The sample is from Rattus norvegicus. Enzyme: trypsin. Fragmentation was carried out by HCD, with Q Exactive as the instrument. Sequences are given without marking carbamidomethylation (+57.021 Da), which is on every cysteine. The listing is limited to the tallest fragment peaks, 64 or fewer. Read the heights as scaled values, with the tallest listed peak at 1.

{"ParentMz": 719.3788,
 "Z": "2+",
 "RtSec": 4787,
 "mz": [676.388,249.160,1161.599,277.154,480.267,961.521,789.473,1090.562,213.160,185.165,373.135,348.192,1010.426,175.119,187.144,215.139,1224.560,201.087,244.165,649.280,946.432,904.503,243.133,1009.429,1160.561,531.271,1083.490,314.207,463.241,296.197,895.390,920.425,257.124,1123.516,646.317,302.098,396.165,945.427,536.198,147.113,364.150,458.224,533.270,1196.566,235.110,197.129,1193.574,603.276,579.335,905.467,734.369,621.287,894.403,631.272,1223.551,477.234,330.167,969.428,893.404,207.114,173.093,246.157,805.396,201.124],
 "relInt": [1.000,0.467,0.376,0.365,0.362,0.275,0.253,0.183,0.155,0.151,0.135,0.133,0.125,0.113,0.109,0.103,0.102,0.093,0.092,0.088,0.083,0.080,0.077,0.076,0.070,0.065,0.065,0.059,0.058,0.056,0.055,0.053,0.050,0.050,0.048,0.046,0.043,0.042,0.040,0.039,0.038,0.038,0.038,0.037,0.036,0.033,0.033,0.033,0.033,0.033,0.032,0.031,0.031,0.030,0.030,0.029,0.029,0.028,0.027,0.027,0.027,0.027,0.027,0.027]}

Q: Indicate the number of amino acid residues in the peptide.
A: Residue count: 13.

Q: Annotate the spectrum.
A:
mz,ion
173.093,internal AE-28
175.119,y1
197.129,internal PV
201.087,internal AE
246.157,y2
249.160,a2
277.154,b2
302.098,internal EGD
348.192,b3
364.150,internal YAE
373.135,internal AEGD
463.241,y4-17
477.234,b4
480.267,y4
579.335,y5
621.287,a6
631.272,b6-18
649.280,b6
676.388,y6
789.473,y7
904.503,y8
961.521,y9
1090.562,y10
1161.599,y11

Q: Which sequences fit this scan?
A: LYAEGDIPVPHAR (0.99)

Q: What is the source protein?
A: Nicotinate-nucleotide pyrophosphorylase [carboxylating] (Qprt, Q5I0M2), residues 285 to 297.